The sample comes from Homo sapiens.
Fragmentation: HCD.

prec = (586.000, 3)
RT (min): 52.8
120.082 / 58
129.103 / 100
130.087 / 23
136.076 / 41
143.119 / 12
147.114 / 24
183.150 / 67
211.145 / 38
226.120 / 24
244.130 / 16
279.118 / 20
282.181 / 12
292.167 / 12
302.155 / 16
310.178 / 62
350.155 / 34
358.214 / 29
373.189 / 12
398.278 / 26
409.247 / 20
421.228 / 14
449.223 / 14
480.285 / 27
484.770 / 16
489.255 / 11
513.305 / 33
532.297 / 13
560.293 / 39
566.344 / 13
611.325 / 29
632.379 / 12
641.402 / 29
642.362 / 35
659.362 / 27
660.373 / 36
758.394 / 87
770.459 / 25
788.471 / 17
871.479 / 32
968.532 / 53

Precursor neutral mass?
With 1.00728 as the proton mass, (m/z − 1.00728) × 3 = 1754.978 Da.

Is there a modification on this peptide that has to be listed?
No.

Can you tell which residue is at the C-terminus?
The residue is lysine (K).

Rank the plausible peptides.
KGLVDKFPLFMAVYK, probability 90%

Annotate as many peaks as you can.
120.082 Imm-F; 129.103 y1-H2O+; 130.087 y1-NH3+; 136.076 Imm-Y; 147.114 y1+; 183.150 internal-PL-CO; 211.145 internal-PL; 244.130 internal-DK; 279.118 internal-FM; 282.181 b3-NH3+; 292.167 y2-H2O+; 302.155 internal-MAV; 310.178 y2+; 350.155 internal-FMA; 358.214 internal-FPL; 398.278 b4+; 409.247 y3+; 449.223 internal-FMAV; 480.285 y4+; 484.770 y8++; 489.255 internal-PLFM; 513.305 b5+; 560.293 internal-PLFMA; 611.325 y5+; 641.402 b6+; 659.362 internal-PLFMAV; 758.394 y6+; 770.459 b7-H2O+; 788.471 b7+; 871.479 y7+; 968.532 y8+

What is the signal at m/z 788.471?
The peak at m/z 788.471 is assigned to b7+, which represents the first 7 residues (KGLVDKF), charge 1+.

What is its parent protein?
Glycerol-3-phosphate dehydrogenase [NAD(+)], cytoplasmic (GPD1, P21695), residues 313 to 327.

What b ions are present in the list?
b4, b5, b6 and b7.